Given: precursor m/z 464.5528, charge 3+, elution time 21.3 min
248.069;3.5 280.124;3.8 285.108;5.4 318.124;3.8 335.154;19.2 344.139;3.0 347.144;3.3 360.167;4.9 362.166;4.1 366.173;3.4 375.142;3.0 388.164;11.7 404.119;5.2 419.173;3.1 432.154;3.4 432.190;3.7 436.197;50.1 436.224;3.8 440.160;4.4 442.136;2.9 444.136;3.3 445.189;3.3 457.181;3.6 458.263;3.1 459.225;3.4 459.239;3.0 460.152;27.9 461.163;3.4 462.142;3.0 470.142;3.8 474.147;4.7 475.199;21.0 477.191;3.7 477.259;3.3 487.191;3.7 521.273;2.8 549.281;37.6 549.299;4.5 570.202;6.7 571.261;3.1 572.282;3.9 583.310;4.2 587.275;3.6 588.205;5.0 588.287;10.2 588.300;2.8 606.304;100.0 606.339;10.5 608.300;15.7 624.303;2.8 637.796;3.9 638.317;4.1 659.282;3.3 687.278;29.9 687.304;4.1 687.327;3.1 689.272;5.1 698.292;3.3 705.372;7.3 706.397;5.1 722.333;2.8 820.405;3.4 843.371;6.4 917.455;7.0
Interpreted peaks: y2 (335.154), y3 (436.197), y4 (549.281), y5 (606.304), y6 (705.372), y7 (820.405), y8 (917.455), y8++ (459.225), b3 (388.164), b4 (475.199), b6 (687.278), b8 (843.371), y2-NH3 (318.124), y3-NH3 (419.173), y5-H2O (588.287), y11-H2O++ (637.796), b4-H2O (457.181), a3 (360.167), a6 (659.282), int(C[Carbamidomethyl]S) (248.069), int(GLTC[Carbamidomethyl]) (432.190), int(C[Carbamidomethyl]SPD) (460.152), int(PDVGLT) (583.310)
Possible identities:
1) VQC[Carbamidomethyl]SPDVGLTC[Carbamidomethyl]R | 0.99
Modified residues: carbamidomethylation on C3 and carbamidomethylation on C11; Formula: C55H94N18O20S2; Mass error: +2.3 ppm; Backbone bonds with an ion: 8 of 11; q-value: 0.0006; Order not fixed by the main ion series: V1-C3, C11-R12

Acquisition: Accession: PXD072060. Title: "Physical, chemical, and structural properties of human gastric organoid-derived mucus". The study covers Homo sapiens and Sus scrofa domesticus. The study tests whether human gastric organoids grown as monolayers at the air-liquid interface produce mucus (bioengineered gastric mucus) resembling native gastric mucus. Proteomics compares bioengineered mucus with native gastric mucus samples and a porcine gastric mucus/mucin sample. Proteins were cut into peptides with trypsin. The experiment used Bruker Daltonics timsTOF series as its mass spectrometer.